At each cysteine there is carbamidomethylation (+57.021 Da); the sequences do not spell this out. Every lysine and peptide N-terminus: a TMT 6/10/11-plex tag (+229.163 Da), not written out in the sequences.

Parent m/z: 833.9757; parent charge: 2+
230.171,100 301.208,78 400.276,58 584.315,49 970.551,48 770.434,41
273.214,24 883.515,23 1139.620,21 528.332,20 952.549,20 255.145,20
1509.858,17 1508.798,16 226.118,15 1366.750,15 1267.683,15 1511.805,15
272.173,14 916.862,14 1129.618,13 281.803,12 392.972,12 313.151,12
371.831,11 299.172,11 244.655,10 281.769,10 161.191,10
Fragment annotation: {"226.118": "internal PQ", "230.171": "cleaved tag", "255.145": "y(2)-17", "272.173": "y(2)", "273.214": "a(1)", "301.208": "b(1)", "313.151": "internal PQS", "400.276": "b(2)", "528.332": "b(3)", "584.315": "y(5)", "770.434": "b(5)", "883.515": "b(6)", "952.549": "b(7)-18", "970.551": "b(7)", "1139.620": "y(10)", "1267.683": "y(11)", "1366.750": "y(12)"}
Assignment: AVQNQLSIPQSPR (prob. 99%)
PTMs: only the fixed ones | Elemental formula: C69[13C]4H124N21[15N]O22 | Precursor error: +0.2 ppm | Intensity explained: 79% | Bonds covered: 8 of 12 | From protein: Serine/threonine-protein kinase 16 (STK16, O75716) | Position in protein: 248-260 | Organism: Homo sapiens | Observed mass: 1665.937 Da | Termini: one end was not made by the enzyme

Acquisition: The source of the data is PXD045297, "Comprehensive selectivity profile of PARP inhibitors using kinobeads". Organism of origin: Homo sapiens. Conditions of this sample: material: lysate mix of HEK293, K-562, HepG2 cells and placenta; method: kinobeads pull-down, TMT labelled. Proteins were cut into peptides with trypsin.